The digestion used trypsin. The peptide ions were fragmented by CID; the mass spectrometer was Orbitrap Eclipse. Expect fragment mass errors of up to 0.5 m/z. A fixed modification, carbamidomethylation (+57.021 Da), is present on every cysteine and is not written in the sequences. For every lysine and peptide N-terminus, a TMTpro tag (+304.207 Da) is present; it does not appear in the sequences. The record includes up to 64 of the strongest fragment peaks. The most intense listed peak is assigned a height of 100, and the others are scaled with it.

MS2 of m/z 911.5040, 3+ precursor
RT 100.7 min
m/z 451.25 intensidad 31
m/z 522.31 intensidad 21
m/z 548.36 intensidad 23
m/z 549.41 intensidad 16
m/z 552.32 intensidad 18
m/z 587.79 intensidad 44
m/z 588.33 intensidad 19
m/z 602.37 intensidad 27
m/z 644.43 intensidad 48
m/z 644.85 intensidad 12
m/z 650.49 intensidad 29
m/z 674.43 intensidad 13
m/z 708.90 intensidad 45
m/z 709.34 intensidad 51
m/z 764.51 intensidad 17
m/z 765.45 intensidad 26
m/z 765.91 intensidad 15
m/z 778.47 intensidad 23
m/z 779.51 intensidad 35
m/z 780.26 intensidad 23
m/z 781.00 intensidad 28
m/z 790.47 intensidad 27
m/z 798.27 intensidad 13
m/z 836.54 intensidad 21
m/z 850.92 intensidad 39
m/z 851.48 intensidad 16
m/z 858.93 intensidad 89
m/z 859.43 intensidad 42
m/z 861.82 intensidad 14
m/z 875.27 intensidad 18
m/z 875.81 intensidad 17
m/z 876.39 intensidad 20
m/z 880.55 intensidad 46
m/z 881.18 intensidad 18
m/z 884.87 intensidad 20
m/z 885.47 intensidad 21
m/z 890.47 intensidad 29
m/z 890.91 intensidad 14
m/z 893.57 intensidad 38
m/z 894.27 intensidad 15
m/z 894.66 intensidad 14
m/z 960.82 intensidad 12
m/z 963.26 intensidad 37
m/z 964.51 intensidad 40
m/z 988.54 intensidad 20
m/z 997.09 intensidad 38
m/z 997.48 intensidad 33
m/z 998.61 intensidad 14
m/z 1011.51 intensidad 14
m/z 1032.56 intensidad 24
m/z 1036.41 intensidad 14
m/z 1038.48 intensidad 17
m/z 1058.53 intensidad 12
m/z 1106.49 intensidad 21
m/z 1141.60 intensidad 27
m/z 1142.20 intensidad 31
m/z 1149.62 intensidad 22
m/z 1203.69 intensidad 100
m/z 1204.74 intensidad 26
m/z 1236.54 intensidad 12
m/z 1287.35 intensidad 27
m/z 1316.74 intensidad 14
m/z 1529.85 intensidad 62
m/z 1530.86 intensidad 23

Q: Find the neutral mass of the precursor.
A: Take the m/z, subtract 1.00728, multiply what remains by 3, and you get 2731.490 Da.

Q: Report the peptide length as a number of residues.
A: The peptide has 19 residues.

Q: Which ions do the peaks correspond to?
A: 451.25: y1; 522.31: y2; 650.49: y3; 778.47: y4; 964.51: y5; 1203.69: y8; 602.37: y8(2+); 1316.74: y9; 1058.53: y16(2+); 988.54: b6; 587.79: b8(2+); 644.43: b9(2+); 709.34: b10(2+); 1529.85: b11; 765.45: b11(2+); 885.47: b14(2+); 1141.60: b18(2+); 1106.49: y7 or b17(2+); 1204.74: y8 iso1; 1530.86: b11 iso1

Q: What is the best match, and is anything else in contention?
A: GQQWALDALELPAAWQQAK
Probability: 0.99